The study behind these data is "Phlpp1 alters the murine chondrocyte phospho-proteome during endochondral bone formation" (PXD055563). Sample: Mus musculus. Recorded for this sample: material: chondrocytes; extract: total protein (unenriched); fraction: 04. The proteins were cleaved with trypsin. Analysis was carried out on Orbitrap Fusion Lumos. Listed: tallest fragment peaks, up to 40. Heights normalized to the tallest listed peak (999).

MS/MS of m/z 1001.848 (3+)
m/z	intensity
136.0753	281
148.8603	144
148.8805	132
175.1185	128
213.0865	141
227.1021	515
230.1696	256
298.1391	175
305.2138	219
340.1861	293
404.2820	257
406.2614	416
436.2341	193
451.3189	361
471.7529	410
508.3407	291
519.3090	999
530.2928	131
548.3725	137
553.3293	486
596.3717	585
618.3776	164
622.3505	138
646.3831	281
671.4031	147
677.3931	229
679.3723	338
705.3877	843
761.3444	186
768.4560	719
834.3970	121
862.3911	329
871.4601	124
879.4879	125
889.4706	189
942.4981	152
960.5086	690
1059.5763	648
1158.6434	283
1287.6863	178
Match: (+304.21)-TFC(+47.98)GTPDYIAPEIIAYQPYGK(+304.21) - 0.85
Order not shown by the fragments: C3-G4, P6-I13, I14-A15, Y16-Q17
Ion assignments:
136.08,imm Y
298.14,int(APE)
305.21,intact tag
340.19,int(PEI)
406.26,b1
451.32,y1
508.34,y2
530.29,y6^2
553.33,b2
622.35,y8^2
671.40,y3
761.34,b4
768.46,y4
834.40,a5
862.39,b5
879.49,y5-NH3
1059.58,y6